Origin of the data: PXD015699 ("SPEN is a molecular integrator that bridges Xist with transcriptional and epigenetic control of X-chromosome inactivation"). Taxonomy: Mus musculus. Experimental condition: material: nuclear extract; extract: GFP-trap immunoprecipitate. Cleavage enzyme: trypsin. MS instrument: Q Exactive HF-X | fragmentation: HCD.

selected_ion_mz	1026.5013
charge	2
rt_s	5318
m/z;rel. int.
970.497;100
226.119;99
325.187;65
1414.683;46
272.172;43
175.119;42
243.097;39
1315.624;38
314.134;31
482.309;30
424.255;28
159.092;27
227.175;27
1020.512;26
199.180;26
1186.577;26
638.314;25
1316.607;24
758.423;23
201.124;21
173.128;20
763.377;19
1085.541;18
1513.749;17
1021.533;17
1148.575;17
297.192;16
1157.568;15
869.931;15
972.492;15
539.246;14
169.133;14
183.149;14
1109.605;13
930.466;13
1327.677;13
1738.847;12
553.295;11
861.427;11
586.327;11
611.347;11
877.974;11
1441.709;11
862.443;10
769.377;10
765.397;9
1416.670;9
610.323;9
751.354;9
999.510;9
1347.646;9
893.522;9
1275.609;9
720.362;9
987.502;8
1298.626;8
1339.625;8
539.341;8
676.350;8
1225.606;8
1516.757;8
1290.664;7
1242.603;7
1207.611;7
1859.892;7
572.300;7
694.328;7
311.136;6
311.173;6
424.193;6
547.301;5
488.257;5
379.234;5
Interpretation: (ac)-AEAPQVVETDPDFEPLPR, 0.99
Precursor error: +1.6 ppm
Matched intensity: 57%
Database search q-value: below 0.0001
Protein's organism: Mus musculus
Order taken from the database: A1-E2, P4-Q5, P11-D12, P15-L16
Marked peaks: {"y_1": 175.12, "y_2": 272.17, "y_4": 482.31, "y_5": 611.35, "y_6": 758.42, "y_8": 970.50, "y_9": 1085.54, "y_10": 1186.58, "y_11": 1315.62, "y_12": 1414.68, "y_13": 1513.75, "y_15": 1738.85, "y_15(2+)": 869.93, "b_2": 243.10, "b_3": 314.13, "b_5": 539.25, "b_6": 638.31, "y_15-NH3(2+)": 861.43, "b_7-NH3": 720.36, "b_17-H2O": 1859.89, "a_6": 610.32, "PQ internal": 226.12, "PQV internal": 325.19, "PQVV internal": 424.26, "PQVVE internal": 553.30}